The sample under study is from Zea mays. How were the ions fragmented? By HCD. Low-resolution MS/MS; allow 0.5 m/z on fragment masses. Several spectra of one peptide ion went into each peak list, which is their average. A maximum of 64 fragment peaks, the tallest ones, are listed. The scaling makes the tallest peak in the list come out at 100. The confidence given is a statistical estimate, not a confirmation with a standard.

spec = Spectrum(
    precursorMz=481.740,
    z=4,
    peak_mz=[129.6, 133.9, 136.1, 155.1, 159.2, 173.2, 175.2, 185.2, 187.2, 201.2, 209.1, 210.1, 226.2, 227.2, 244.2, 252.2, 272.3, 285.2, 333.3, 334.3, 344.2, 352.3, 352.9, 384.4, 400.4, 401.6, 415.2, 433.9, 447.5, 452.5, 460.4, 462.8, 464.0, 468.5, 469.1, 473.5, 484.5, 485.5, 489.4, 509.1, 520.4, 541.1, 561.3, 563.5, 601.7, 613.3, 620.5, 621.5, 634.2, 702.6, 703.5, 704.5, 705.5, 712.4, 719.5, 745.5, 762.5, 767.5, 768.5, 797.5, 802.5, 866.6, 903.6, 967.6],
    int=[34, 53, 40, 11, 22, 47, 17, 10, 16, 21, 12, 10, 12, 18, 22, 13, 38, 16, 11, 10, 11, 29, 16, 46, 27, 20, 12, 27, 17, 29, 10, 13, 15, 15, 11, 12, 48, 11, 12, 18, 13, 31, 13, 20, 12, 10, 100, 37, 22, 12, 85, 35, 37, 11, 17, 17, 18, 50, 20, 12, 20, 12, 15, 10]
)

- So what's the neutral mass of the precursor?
  Take the m/z, subtract 1.00728, multiply what remains by 4, and you get 1922.931 Da.

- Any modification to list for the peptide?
  Yes, specifically oxidation on M11.

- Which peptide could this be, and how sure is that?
  DQYNHSVLTVM(+15.99)GYKPR [almost certain]

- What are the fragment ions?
  136.1 Imm-Y, 175.2 y1, 226.2 b2-H2O, 227.2 b2-NH3, 244.2 b2, 272.3 y2, 384.4 y6(2+), 400.4 y3, 433.9 y7(2+), 484.5 y8(2+), 541.1 y9(2+), 563.5 y4, 620.5 y5, 621.5 y5 iso1, 634.2 y11(2+), 702.6 y12(2+), 745.5 b6, 767.5 y6, 768.5 y6 iso1, 866.6 y7, 967.6 y8